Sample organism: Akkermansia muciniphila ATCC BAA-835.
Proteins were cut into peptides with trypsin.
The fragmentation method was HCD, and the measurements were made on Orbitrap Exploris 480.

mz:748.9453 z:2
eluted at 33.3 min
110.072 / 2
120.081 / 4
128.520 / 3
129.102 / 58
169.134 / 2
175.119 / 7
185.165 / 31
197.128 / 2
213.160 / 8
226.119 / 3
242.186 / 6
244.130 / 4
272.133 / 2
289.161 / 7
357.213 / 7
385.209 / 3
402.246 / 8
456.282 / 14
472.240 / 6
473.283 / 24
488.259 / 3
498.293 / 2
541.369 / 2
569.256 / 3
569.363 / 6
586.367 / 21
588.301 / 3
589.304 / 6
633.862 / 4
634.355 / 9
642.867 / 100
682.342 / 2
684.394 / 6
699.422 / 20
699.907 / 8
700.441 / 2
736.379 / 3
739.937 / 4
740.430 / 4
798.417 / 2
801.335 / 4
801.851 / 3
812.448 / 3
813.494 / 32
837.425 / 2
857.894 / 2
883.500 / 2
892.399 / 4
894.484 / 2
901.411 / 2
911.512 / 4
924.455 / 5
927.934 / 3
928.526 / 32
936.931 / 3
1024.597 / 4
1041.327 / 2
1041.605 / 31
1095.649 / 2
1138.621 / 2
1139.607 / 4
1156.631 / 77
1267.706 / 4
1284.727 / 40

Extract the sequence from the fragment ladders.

The precursor m/z of 748.9453 at charge 2+ translates to a neutral mass of 1495.876 Da.

y series (read from the C-terminus; start 19.018, water plus a proton):
y1 175.119: +156.101 = R
y2 289.161: +114.042 = N
y3 402.246: +113.085 = L/I
y4 473.283: +71.037 = A
y5 586.367: +113.084 = L/I
y7 813.494: +227.127 = maybe A + R, or L/I + N, or Q + V; order not shown
y8 928.526: +115.032 = D
y9 1041.605: +113.079 = L/I
y10 1156.631: +115.026 = D
y11 1284.727: +128.096 = K
From the final y ion to the whole peptide (MH+): 212.16 = maybe L/I + V; order not shown

b series, N-terminal residue first, counted from a proton (1.007):
b2 213.160: +212.153 = maybe L/I + V; order not shown
b4 456.282: +243.122 = maybe D + K, or R + S; order not shown
b5 569.363: +113.081 = L/I
b6 684.394: +115.031 = D
b8 911.512: +227.118 = maybe L/I + N, or Q + V; order not shown
b9 1024.597: +113.085 = L/I
b10 1095.649: +71.052 = A
End of the b ladder to MH+ - H2O: 383.22 = a stretch that the mass alone does not identify

Combined: [212.153 Da]KDLD[227.118 Da]LALNR. These steps give only the mass of each gap. Any L could be I.

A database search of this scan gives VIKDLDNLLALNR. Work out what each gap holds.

VI accounts for the 212.153 gap (calc. 212.152).
NL accounts for the 227.118 gap (calc. 227.127).
The whole peptide comes to 1495.872 Da, against 1495.876 measured.

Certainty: 0.99
Annotation: 175.119 [y1], 289.161 [y2], 402.246 [y3], 473.283 [y4], 586.367 [y5], 813.494 [y7], 928.526 [y8], 1041.605 [y9], 1156.631 [y10], 1284.727 [y11], 642.867 [y11^2+], 213.160 [b2], 456.282 [b4], 569.363 [b5], 684.394 [b6], 911.512 [b8], 1024.597 [b9], 1095.649 [b10], 272.133 [y2-NH3], 1138.621 [y10-H2O], 1139.607 [y10-NH3], 1267.706 [y11-NH3], 633.862 [y11-H2O^2+], 634.355 [y11-NH3^2+], 185.165 [a2], 541.369 [a5], 739.937 [precursor-H2O^2+], 740.430 [precursor-NH3^2+], 242.186 [internal IK], 244.130 [internal KD], 357.213 [internal IKD], 472.240 [internal KDLD]